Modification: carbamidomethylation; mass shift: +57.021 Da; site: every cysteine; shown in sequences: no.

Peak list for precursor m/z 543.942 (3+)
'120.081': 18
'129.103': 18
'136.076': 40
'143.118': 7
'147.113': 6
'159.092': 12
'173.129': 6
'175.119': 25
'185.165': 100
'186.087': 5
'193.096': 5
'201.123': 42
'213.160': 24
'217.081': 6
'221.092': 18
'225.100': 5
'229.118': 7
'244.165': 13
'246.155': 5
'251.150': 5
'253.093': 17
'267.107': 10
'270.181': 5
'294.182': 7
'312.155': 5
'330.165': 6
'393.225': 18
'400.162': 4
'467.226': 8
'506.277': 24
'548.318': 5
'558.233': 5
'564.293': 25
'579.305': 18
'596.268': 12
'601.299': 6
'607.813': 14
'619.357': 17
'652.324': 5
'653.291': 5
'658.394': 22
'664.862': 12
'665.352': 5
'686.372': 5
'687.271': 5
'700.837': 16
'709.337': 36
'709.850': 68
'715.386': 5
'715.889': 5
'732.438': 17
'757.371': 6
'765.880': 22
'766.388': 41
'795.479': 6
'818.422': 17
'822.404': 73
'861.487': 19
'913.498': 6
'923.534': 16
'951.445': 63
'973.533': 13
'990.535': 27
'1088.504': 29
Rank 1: VLDTLHEGWWFAR (0.99)
Modifications: none
Theoretical neutral mass: 1628.8100 Da
Share of listed intensity explained: 52%
Bonds covered: 10 of 12
Organism: Homo sapiens
Neutral mass: 1628.804 Da
Residues whose order the peaks leave open: D3-T4, G8-W9
Peak labels: {"175.119": "y1 +R", "246.155": "y2 +A", "393.225": "y3 +F", "579.305": "y4 +W", "822.404": "y6 +GW", "951.445": "y7 +E", "1088.504": "y8 +H", "601.299": "y9++ +L", "709.337": "y11++ +DT", "765.880": "y12++ +L", "213.160": "b2 +VL", "467.226": "y7-H2O++", "757.371": "y12-NH3++", "185.165": "a2", "201.123": "internal-LD-CO", "217.081": "internal-DT", "229.118": "internal-LD", "251.150": "internal-LH", "267.107": "internal-HE", "312.155": "internal-LDT-H2O", "330.165": "internal-LDT", "120.081": "imm(F)", "159.092": "imm(W)", "766.388": "y12++ iso1"}

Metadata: The sample derives from Homo sapiens. Conditions of this sample: run type: fraction series; strain: Hep3B; material: cells; health: hepatocellular carcinoma; method: Q Exactive, data-dependent LC-MS/MS; fraction: fraction 17. Acquired with HCD fragmentation.